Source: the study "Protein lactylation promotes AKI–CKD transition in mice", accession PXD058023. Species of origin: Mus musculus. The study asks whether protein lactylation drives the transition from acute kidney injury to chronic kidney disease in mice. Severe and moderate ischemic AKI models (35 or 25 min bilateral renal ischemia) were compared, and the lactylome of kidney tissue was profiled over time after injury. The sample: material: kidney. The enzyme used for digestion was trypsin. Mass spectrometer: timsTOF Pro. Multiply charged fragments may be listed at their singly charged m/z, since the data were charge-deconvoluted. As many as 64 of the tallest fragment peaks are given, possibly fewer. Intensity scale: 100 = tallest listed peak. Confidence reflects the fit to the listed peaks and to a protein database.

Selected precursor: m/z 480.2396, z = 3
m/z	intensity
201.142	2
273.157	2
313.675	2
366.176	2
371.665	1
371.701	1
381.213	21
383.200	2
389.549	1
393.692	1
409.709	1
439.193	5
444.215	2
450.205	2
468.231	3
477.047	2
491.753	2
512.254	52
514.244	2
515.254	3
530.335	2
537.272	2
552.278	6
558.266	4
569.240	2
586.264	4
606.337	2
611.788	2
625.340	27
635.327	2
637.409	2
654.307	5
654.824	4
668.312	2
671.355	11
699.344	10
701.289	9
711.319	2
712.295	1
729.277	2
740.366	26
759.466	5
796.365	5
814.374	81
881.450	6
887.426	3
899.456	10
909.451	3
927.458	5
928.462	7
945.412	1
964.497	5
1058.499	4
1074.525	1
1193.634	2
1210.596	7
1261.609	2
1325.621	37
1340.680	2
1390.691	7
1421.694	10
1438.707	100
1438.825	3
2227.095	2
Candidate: LDHK(+58.01)FDLMYAK, 75%; else anything else, 25%
Measured neutral mass: 1437.697 Da
Peak annotations:
366.176	b3
381.213	y3
439.193	int(DHK(+58.01))
512.254	y4
537.272	y8++
552.278	b4
586.264	int(DHK(+58.01)F)
625.340	y5
654.307	y10-H2O++
671.355	a5
699.344	b5
740.366	y6
796.365	b6-H2O
814.374	b6
887.426	y7
909.451	b7-H2O
927.458	b7
1058.499	b8
1210.596	y9
1325.621	y10
1438.707	precursor